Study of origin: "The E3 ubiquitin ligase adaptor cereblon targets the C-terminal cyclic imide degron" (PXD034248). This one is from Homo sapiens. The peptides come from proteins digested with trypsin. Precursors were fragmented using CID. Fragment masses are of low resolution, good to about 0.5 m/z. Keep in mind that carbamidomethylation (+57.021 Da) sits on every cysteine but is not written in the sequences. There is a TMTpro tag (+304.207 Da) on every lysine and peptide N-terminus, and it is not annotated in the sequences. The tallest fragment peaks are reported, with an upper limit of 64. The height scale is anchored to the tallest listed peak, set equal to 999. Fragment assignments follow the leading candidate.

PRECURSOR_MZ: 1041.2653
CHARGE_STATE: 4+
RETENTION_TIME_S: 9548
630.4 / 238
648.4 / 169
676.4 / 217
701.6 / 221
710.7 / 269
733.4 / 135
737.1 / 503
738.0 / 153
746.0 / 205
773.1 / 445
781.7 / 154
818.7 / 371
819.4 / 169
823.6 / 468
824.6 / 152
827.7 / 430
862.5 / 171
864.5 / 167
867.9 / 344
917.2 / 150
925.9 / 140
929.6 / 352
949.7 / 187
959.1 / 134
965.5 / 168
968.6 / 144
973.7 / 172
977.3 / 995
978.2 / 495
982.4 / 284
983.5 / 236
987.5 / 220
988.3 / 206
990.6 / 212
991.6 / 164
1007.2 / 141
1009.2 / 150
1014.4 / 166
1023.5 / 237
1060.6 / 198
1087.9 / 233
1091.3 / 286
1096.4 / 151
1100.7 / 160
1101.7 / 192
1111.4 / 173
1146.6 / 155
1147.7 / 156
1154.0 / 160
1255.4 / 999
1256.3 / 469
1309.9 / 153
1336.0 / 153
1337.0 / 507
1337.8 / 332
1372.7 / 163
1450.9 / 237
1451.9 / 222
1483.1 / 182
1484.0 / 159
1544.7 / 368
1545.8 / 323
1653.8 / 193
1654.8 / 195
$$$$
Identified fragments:
ion	m/z
y5	648.4
y7 +DV	862.5
y8 +Q	990.6
y10 +GV	1146.6
y13 +PDW	1544.7
y13++	773.1
y14++ +T	823.6
y17++ +PPL	977.3
y19++ +SC	1100.7
y22++ +PVI	1255.4
y23++ +Y	1337.0
b4	676.4
b5 +G	733.4
b7 +PV	929.6
b8 +M	1060.6
b9 +S	1147.7
b14	1653.8
b14++	827.7
b20++	1154.0
b23++ +PLT	1309.9
y8 isotope	991.6
y13 isotope	1545.8
b14 isotope	1654.8
ID: SNGLGPVMSGNTAYPVISCPPLTPDWGVQDVWSSLR
Confidence in the match: 0.90
Formula: C179[13C]7H286N46[15N]2O56S2
Calculated mass: 4161.0624 Da
Precursor mass error: -7.3 ppm
Intensity explained: 45%
Bonds covered: 16 of 35
Protein: Bifunctional phosphoribosylaminoimidazole carboxylase/phosphoribosylaminoimidazole succinocarboxamide synthetase (PAICS, P22234)
Precursor neutral mass: 4161.032 Da
Stretches of unproven order: S1-L4, P6-V7, G10-A13, P15-I17, S18-C19, P21-L22, P24-W26, G27-V28, D30-V31, W32-R36